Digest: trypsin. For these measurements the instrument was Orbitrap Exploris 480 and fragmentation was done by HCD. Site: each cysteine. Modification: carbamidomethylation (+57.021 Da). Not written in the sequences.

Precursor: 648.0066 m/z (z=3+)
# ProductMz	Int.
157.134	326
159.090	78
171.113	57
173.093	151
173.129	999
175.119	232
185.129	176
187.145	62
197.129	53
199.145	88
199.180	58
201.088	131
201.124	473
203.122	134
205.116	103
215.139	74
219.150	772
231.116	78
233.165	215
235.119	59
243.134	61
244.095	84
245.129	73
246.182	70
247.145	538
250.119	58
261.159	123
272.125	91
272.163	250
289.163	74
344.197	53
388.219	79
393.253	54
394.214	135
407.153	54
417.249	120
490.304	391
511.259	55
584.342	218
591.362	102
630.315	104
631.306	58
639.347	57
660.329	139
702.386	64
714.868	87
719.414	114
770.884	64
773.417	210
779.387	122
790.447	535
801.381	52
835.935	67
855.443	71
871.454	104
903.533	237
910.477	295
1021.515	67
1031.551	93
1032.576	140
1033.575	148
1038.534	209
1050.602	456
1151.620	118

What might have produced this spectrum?
SLALENYLQHLQDLER [0.99]

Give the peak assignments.
173.129 → a(2)
175.119 → y(1)
201.124 → b(2)
272.163 → b(3)
417.249 → y(3)
511.259 → y(8)-17^2
660.329 → y(5)
714.868 → y(11)^2
770.884 → y(12)-17^2
773.417 → y(6)
779.387 → y(12)^2
835.935 → y(13)^2
871.454 → y(14)^2
910.477 → y(7)
1021.515 → y(8)-17
1038.534 → y(8)
1151.620 → y(9)
Probable second peptide in the scan: FVFLAQTPFVK (2+), giving y(2) 246.182, b(2) 247.145, y(3) 393.253, b(3) 394.214, y(4) 490.304, y(6) 719.414, y(7) 790.447, y(8) 903.533, y(9) 1050.602